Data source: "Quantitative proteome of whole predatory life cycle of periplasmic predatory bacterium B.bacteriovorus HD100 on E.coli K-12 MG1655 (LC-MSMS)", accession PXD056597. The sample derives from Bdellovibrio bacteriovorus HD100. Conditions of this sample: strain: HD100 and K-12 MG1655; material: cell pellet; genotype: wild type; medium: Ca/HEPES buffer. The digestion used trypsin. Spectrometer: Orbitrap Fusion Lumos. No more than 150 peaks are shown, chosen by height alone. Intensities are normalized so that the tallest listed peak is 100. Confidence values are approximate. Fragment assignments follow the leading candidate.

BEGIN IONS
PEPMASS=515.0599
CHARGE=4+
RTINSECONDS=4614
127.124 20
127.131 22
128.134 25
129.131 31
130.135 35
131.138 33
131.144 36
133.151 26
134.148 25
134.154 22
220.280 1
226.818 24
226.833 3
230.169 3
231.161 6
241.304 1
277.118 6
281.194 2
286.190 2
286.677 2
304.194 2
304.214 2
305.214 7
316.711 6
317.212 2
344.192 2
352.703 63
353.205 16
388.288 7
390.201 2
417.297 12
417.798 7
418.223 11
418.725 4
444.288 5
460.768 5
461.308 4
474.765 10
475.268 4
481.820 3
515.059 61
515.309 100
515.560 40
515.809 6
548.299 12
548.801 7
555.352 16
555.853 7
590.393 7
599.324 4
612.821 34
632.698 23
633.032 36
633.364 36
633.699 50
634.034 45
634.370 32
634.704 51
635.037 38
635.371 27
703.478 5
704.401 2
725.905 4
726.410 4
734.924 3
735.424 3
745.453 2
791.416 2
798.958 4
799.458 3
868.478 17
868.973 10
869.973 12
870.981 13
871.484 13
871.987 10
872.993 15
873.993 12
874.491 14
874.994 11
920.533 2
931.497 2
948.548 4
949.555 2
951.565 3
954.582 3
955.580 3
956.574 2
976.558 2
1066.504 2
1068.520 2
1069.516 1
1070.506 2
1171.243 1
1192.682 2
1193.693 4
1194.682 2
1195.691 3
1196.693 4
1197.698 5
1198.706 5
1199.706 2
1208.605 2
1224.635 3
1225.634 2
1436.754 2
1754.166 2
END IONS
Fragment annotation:
mz,ion
515.309,prec++++ iso1
352.703,b3++
515.059,prec++++
515.560,prec++++ iso2
131.144,reporter
130.135,reporter
612.821,b7++
131.138,reporter
129.131,reporter
133.151,reporter
134.148,reporter
128.134,reporter
127.131,reporter
134.154,reporter
127.124,reporter
353.205,b3++ iso1
555.352,y6++
548.299,b6++
417.297,y4++
418.223,b4++
474.765,b5++
555.853,y6++ iso1
417.798,y4++ iso1
548.801,b6++ iso1
590.393,y2-NH3
305.214,tag ion
231.161,b1++
515.809,prec++++ iso3
703.478,y3-NH3
725.905,b9++
475.268,b5++ iso1
798.958,y10++
418.725,b4++ iso1
726.410,b9++ iso1
1224.635,b7
481.820,y5++
735.424,y9++ iso1
799.458,y10++ iso1
734.924,y9++
344.192,b3-NH3++
704.401,b3
931.497,b5-NH3
1225.634,b7 iso1
286.677,b2-NH3++
304.214,y2++
390.201,internal IFE
ID: [+304.2071]-RQDMIFEILK[+304.2071]R
ID confidence: 99%
Runners-up: none
Mods: a TMTpro tag on the N-terminus and a TMTpro tag on K10; Theoretical neutral mass: 2056.2112 Da; Precursor error: -0.4 ppm; Source protein: Transcription termination factor Rho (rho, Q6MRL2); Location: 195-205; Organism: Bdellovibrio bacteriovorus; Measured neutral mass: 2056.210 Da; Residues the ladder does not order: K10-R11